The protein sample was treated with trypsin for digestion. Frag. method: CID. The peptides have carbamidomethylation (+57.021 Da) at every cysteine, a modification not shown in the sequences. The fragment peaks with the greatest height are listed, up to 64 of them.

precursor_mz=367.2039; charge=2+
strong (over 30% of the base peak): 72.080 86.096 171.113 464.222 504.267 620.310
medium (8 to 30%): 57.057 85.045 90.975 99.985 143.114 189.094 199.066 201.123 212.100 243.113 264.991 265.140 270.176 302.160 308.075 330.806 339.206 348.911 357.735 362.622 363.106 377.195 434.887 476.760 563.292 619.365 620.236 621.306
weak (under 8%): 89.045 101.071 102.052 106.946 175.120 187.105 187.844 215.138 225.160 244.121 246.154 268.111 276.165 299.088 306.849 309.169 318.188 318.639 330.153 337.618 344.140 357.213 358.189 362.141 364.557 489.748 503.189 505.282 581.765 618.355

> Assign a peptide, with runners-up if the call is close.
{"LGVSMAR": "99%"}

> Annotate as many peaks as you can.
72.080 (immonium V), 86.096 (immonium L/I), 143.114 (a2), 171.113 (b2), 175.120 (y1), 187.105 (internal-VS), 246.154 (y2), 270.176 (b3), 339.206 (b4-H2O), 357.213 (b4), 377.195 (y3), 464.222 (y4), 563.292 (y5), 620.310 (y6)

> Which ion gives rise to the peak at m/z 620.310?
The peak at m/z 620.310 is assigned to y6, which represents the last 6 residues (GVSMAR), charge 1+.

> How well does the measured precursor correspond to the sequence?
The theoretical m/z is 367.2049, which gives an error of -2.7 ppm.

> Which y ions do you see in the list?
y1, y2, y3, y4, y5 and y6.